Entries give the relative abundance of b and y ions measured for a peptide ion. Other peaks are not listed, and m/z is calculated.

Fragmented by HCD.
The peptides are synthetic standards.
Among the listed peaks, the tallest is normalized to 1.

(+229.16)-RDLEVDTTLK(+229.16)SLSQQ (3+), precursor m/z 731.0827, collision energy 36
  479.264(1.000) = b6^2
  815.482(0.420) = b10^2
  147.076(0.400) = y1
  858.998(0.290) = b11^2
  372.216(0.270) = b4^2
  915.540(0.240) = b12^2
  957.520(0.200) = b6
  959.057(0.180) = b13^2
  251.153(0.170) = b2^2
  580.311(0.140) = b8^2
  919.541(0.140) = y6
  529.788(0.120) = b7^2
  567.340(0.110) = y8^2
  743.425(0.100) = b4
  1023.086(0.100) = b14^2
  1234.720(0.090) = y9
  1032.625(0.080) = y7
  362.167(0.070) = y3
  421.750(0.070) = b5^2
  275.135(0.060) = y2
  501.298(0.060) = b2
  636.854(0.050) = b9^2
  842.493(0.050) = b5
  1272.700(0.050) = b9
  1133.673(0.040) = y8
  614.382(0.020) = b3

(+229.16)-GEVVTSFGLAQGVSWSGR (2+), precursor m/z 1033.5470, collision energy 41
  416.234(1.000) = b2
  515.303(0.580) = b3
  614.371(0.320) = b4
  287.192(0.200) = b1
  1006.541(0.180) = b8
  175.119(0.170) = y1
  715.419(0.140) = b5
  802.451(0.130) = b6
  592.284(0.080) = y5
  232.140(0.070) = y2
  319.172(0.070) = y3
  505.252(0.070) = y4
  748.374(0.070) = y7
  1117.575(0.060) = y11
  1119.625(0.060) = b9
  947.469(0.050) = y9
  691.352(0.040) = y6
  949.519(0.040) = b7
  1351.675(0.040) = y13
  1452.723(0.040) = y14
  559.291(0.030) = y11^2
  876.432(0.030) = y8
  1190.662(0.030) = b10
  1264.643(0.030) = y12
  1551.791(0.020) = y15

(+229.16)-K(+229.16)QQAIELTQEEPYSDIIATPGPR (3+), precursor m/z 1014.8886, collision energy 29
  1286.674(1.000) = y12
  578.858(0.727) = b6^2
  635.400(0.545) = b7^2
  878.996(0.515) = b11^2
  814.475(0.455) = b10^2
  685.924(0.364) = b8^2
  749.953(0.333) = b9^2
  457.795(0.273) = b4^2
  426.246(0.242) = y4
  514.337(0.242) = b5^2
  1026.558(0.242) = y10
  1156.709(0.212) = b6
  422.276(0.182) = b3^2
  711.415(0.182) = y7
  1415.717(0.182) = y13
  598.331(0.151) = y6
  939.526(0.151) = y9
  1189.621(0.121) = y11
  1544.759(0.121) = y14
  175.119(0.091) = y1
  527.294(0.091) = y5
  914.582(0.091) = b4
  1370.841(0.091) = b8
  1672.818(0.091) = y15
  1756.984(0.091) = b11
  1773.865(0.091) = y16
  587.428(0.061) = b1
  643.841(0.061) = y12^2
  1166.625(0.061) = b16^2

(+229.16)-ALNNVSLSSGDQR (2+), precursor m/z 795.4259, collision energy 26
  303.178(1.000) = y2
  1287.674(0.380) = b11
  414.291(0.080) = b2
  741.446(0.080) = b5
  301.207(0.070) = b1
  175.119(0.040) = y1
  642.377(0.040) = b4
  828.478(0.040) = b6
  849.406(0.040) = y8
  528.334(0.030) = b3
  941.562(0.030) = b7
  1028.594(0.030) = b8
  1176.560(0.030) = y11
  1289.644(0.030) = y12
  649.290(0.020) = y6
  762.374(0.020) = y7
  1062.517(0.020) = y10
  475.226(0.010) = y4
  948.474(0.010) = y9
  1115.626(0.010) = b9
  1415.733(0.010) = b12

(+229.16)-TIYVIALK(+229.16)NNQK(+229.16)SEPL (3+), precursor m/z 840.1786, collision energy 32
  802.487(1.000) = y5
  706.434(0.739) = b4
  229.155(0.696) = y2
  331.218(0.696) = b1
  444.302(0.696) = b2
  758.448(0.696) = y9^2
  607.365(0.609) = b3
  819.518(0.609) = b5
  680.952(0.522) = b8^2
  890.555(0.478) = b6
  850.509(0.435) = y11^2
  907.051(0.391) = y12^2
  1038.117(0.391) = y14^2
  1145.691(0.391) = b14^2
  814.990(0.304) = y10^2
  1158.632(0.304) = y8
  737.974(0.261) = b9^2
  956.585(0.261) = y13^2
  794.995(0.217) = b10^2
  1003.639(0.217) = b7
  1044.589(0.217) = y7
  1094.659(0.217) = y15^2
  859.024(0.174) = b11^2
  930.546(0.130) = y6
  1037.653(0.087) = b12^2
  1081.169(0.043) = b13^2
  1515.890(0.043) = y9

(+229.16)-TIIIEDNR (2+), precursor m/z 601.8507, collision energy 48
  289.162(1.000) = y2
  444.302(0.600) = b2
  331.218(0.490) = b1
  175.119(0.390) = y1
  557.386(0.390) = b3
  404.189(0.070) = y3
  670.470(0.070) = b4
  533.231(0.030) = y4
  759.400(0.030) = y6
  872.484(0.030) = y7
  646.315(0.020) = y5
  799.513(0.020) = b5
  914.540(0.020) = b6

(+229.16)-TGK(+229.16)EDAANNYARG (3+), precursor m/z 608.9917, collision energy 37
  495.287(1.000) = b5^2
  836.401(1.000) = y8
  680.367(0.467) = b9^2
  623.346(0.333) = b8^2
  530.806(0.200) = b6^2
  566.324(0.200) = b7^2
  747.879(0.200) = y12^2
  437.774(0.133) = b4^2
  331.218(0.067) = b1
  761.899(0.067) = b10^2
  797.417(0.067) = b11^2

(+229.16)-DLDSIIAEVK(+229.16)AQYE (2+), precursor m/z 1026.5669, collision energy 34
  573.308(1.000) = b3
  345.197(0.990) = b1
  807.479(0.490) = b11^2
  871.509(0.490) = b12^2
  953.040(0.490) = b13^2
  771.961(0.440) = b10^2
  1086.588(0.400) = b8
  1166.625(0.390) = y8
  1185.656(0.390) = b9
  886.508(0.370) = b6
  1479.826(0.340) = y11
  1095.588(0.310) = y7
  773.424(0.300) = b5
  966.546(0.300) = y6
  1279.710(0.270) = y9
  957.545(0.260) = b7
  458.281(0.240) = b2
  867.477(0.220) = y5
  660.340(0.210) = b4
  1707.937(0.200) = y13

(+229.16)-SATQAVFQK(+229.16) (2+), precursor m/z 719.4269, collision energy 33
  651.403(1.000) = y3
  688.383(0.890) = b5
  376.276(0.850) = y1
  787.451(0.850) = b6
  617.346(0.570) = b4
  504.334(0.550) = y2
  388.239(0.520) = b2
  750.471(0.520) = y4
  317.202(0.490) = b1
  489.287(0.460) = b3
  821.508(0.440) = y5
  934.520(0.280) = b7
  1050.615(0.280) = y7
  1062.578(0.230) = b8
  949.567(0.220) = y6
  1121.652(0.180) = y8

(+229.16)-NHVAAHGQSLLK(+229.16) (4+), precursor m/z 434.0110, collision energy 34
  376.276(1.000) = y1
  489.360(0.940) = y2
  481.272(0.440) = b2
  458.751(0.290) = b7^2
  522.780(0.270) = b8^2
  566.296(0.210) = b9^2
  722.415(0.210) = b5
  430.240(0.180) = b6^2
  344.213(0.170) = b1
  689.476(0.150) = y4
  241.140(0.140) = b2^2
  348.856(0.140) = b8^3
  651.378(0.120) = b4
  602.444(0.110) = y3
  377.867(0.100) = b9^3
  290.674(0.090) = b3^2
  326.192(0.090) = b4^2
  287.163(0.070) = b6^3
  580.340(0.070) = b3
  306.170(0.050) = b7^3
  361.711(0.050) = b5^2
  506.311(0.050) = y7^2
  874.556(0.040) = y6
  577.348(0.030) = y9^2
  245.184(0.020) = y2^2
  622.839(0.020) = b10^2
  859.474(0.020) = b6
  695.412(0.010) = y11^2
  817.534(0.010) = y5